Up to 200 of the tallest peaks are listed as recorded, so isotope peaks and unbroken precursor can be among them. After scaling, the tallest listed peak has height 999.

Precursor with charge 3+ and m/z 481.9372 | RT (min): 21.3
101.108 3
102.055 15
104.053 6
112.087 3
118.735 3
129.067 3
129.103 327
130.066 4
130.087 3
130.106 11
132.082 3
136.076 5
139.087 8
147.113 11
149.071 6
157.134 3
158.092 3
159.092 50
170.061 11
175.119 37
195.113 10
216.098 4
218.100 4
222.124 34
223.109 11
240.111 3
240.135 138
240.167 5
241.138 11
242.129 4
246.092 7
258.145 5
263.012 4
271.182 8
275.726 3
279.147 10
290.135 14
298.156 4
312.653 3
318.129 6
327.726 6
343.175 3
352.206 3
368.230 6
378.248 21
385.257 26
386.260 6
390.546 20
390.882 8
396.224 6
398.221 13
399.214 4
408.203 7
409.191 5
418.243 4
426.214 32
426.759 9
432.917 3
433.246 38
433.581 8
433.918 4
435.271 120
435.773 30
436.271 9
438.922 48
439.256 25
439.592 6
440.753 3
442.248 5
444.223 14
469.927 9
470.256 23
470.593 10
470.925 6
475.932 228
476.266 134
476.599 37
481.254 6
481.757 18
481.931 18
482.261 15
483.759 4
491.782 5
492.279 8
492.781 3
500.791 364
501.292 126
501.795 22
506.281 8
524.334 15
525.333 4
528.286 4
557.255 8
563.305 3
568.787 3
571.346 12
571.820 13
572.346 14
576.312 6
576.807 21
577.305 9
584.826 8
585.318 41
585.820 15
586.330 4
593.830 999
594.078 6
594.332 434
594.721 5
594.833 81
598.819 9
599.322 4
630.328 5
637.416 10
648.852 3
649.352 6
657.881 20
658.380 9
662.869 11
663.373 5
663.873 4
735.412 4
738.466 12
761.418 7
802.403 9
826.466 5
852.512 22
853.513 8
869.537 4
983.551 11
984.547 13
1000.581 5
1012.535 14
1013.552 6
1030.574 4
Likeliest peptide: EKWMNTIRPLR [0.99]
PTMs: none
Elemental formula: C64H106N20O16S
Calculated monoisotopic mass: 1442.7816 Da
Precursor error: +5.6 ppm
Share of listed intensity explained: 78%
Protein match: Large ribosomal subunit protein eL19 (rpl19e, Q6LXD5)
Position in protein: 92-102
Taxon: Methanococcus maripaludis
Measured neutral mass: 1442.790 Da
Peaks accounted for:
101.11	imm K
102.06	a1
104.05	imm M
112.09	imm R-NH3
158.09	y1-NH3
159.09	imm W
175.12	y1
216.10	int. NT
240.14	b2-H2O
241.14	b2-H2O iso1
246.09	int. MN
258.15	b2
271.18	y4(2+)
290.14	int. WM-CO
318.13	int. WM
327.73	y5(2+)
368.23	y3-NH3
378.25	y6(2+)
385.26	y3
386.26	y3 iso1
396.22	y9(3+)
426.21	b3-H2O
426.76	y7-NH3(2+)
435.27	y7(2+)
435.77	y7(2+) iso1
436.27	y7(2+) iso2
438.92	y10(3+)
439.26	y10(3+) iso1
439.59	y10(3+) iso2
444.22	b3
475.93	parent-H2O(3+)
476.27	parent-H2O(3+) iso1
476.60	parent-H2O(3+) iso2
491.78	y8-H2O(2+)
492.28	y8-NH3(2+)
492.78	y8-NH3(2+) iso1
500.79	y8(2+)
501.29	y8(2+) iso1
501.80	y8(2+) iso2
524.33	y4-NH3
525.33	y4-NH3 iso1
557.26	b4-H2O
584.83	y9-H2O(2+)
585.32	y9-NH3(2+)
585.82	y9-NH3(2+) iso1
593.83	y9(2+)
594.33	y9(2+) iso1
594.83	y9(2+) iso2
637.42	y5-NH3
657.88	y10(2+)
658.38	y10(2+) iso1
738.47	y6-NH3
852.51	y7-NH3
853.51	y7-NH3 iso1
869.54	y7
983.55	y8-NH3
984.55	y8-NH3 iso1
1000.58	y8

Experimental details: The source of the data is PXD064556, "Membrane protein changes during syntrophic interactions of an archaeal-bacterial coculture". The study's record names Nitratidesulfovibrio vulgaris str. Hildenborough and Methanococcus maripaludis S2. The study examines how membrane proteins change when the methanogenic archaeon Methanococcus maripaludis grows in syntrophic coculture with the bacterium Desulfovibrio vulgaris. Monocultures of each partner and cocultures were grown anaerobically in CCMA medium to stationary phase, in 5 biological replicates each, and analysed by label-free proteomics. Experimental condition: treatment: monoculture; material: whole cells; medium: CCMA medium, anaerobic, 37 °C; time: stationary phase. The proteins had been digested by trypsin. Spectra were recorded on Orbitrap Exploris 480 using HCD fragmentation.